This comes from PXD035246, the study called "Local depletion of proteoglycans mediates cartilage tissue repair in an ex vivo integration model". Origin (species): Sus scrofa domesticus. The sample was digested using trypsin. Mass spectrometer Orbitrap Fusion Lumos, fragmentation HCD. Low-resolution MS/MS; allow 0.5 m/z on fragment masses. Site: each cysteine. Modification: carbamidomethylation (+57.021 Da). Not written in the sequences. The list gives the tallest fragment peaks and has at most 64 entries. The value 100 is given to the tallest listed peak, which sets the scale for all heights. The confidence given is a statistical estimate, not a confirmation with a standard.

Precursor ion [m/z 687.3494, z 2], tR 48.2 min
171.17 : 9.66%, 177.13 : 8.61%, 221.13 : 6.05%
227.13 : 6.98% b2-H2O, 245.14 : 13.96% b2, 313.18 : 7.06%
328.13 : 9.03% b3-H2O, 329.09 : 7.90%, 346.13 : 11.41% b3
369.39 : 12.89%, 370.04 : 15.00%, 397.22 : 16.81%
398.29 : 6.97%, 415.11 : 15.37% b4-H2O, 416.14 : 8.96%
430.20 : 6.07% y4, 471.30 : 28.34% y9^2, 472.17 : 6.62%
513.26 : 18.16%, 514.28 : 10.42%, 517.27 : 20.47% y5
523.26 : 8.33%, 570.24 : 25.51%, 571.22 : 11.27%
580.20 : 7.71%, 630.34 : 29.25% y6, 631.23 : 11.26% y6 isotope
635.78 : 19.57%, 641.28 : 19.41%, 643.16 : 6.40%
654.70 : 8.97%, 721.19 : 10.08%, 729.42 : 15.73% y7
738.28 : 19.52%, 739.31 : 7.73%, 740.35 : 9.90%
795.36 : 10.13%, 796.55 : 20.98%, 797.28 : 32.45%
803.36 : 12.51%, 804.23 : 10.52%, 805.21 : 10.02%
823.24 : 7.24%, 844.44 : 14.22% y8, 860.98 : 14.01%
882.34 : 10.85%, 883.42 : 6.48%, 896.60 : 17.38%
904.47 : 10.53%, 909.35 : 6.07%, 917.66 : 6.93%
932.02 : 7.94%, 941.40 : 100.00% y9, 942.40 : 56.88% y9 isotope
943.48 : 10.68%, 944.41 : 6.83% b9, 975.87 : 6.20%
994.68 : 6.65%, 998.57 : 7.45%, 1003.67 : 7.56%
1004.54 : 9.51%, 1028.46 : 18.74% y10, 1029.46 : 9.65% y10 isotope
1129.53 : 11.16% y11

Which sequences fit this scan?
EDTSPDVLSLAAR, 0.99